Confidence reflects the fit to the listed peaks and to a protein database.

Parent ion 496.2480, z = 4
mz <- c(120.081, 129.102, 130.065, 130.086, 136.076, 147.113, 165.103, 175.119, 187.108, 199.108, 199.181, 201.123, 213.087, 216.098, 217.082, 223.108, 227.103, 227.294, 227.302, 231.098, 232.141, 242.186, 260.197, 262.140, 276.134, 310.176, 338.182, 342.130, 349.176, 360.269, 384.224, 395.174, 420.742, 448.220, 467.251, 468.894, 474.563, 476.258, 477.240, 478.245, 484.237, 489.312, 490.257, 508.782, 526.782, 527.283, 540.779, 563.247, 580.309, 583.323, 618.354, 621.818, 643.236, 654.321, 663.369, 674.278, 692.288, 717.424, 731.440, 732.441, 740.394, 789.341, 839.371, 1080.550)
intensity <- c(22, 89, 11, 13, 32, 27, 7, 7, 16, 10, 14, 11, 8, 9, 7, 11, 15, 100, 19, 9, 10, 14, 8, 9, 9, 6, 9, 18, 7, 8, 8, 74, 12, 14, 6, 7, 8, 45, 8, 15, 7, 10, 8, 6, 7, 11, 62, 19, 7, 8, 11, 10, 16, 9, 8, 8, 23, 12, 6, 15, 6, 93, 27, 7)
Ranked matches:
  IKPHLM(ox)SQELPEDWDK (confidence 0.99)
PTMs: oxidation on M6; Monoisotopic mass: 1980.9615 Da; Explained intensity: 48%; Bond coverage: 9 of 15; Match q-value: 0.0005; Protein: Protein disulfide-isomerase (P4HB, P07237); Position in protein: 351-366; Protein's organism: Homo sapiens; Neutral mass: 1980.963 Da
Assignments:
y1-18	129.102
y1-17	130.086
y1	147.113
y3-17(2+)	216.098
b2	242.186
y2	262.140
internal-PED	342.130
y6(2+)	395.174
y3	448.220
b8-18(2+)	467.251
b8(2+)	476.258
b9(2+)	540.779
y4	563.247
internal-PEDWD	643.236
y5-18	674.278
y5	692.288
y6	789.341
b9	1080.550

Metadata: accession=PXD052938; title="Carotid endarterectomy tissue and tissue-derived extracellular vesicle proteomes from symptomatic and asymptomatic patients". Derived from Homo sapiens. Enzymatic digestion was performed using trypsin. The instrument was Orbitrap Exploris 480, and the fragmentation method was HCD.